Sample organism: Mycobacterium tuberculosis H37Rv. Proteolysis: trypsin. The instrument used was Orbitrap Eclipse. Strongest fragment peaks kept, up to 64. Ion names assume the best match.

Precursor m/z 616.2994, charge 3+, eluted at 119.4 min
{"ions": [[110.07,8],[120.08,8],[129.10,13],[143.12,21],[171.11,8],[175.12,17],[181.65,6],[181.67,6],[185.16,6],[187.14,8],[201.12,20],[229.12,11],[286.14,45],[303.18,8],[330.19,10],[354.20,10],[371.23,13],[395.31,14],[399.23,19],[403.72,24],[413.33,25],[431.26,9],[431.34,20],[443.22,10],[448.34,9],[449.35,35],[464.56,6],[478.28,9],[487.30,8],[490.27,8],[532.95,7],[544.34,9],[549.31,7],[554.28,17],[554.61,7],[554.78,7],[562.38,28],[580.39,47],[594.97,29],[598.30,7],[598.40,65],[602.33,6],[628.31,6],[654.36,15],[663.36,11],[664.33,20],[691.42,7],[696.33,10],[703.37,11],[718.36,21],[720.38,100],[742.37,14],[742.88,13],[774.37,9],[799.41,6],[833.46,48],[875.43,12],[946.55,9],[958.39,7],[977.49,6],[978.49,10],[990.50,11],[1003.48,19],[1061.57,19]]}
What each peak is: 175.12 = y1+ +R, 403.72 = y7++, 554.28 = y10++ +VSD, 696.33 = y12++ +HM(+15.99), 774.37 = y14++ +GV, 664.33 = y12-CH4SO++, 742.37 = y14-CH4SO++, 594.97 = precursor-CH4SO+++, 110.07 = imm H
Likeliest peptide: GELGVHM(+15.99)VSDGGTRPYR
Match confidence: probable, 90%
Molecular formula: C77H123N25O26S
Matched intensity: 14%
Bonds covered: 5 of 16
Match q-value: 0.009
From protein: NADH-quinone oxidoreductase subunit D (nuoD, P9WJH5)
Residues: 382-398
Protein's organism: Mycobacterium tuberculosis
Residues whose order the peaks leave open: G1-L3, G4-V5, H6-M7, V8-D10, G11-Y16
Apparently also in the isolation window: GIDLLGNAGFVR (2+, m/z 616.34): 171.11 = b2+, 286.14 = b3+, 399.23 = b4+, 478.28 = y4+, 549.31 = y5+, 720.38 = y7+, 833.46 = y8+, 946.55 = y9+, 1061.57 = y10+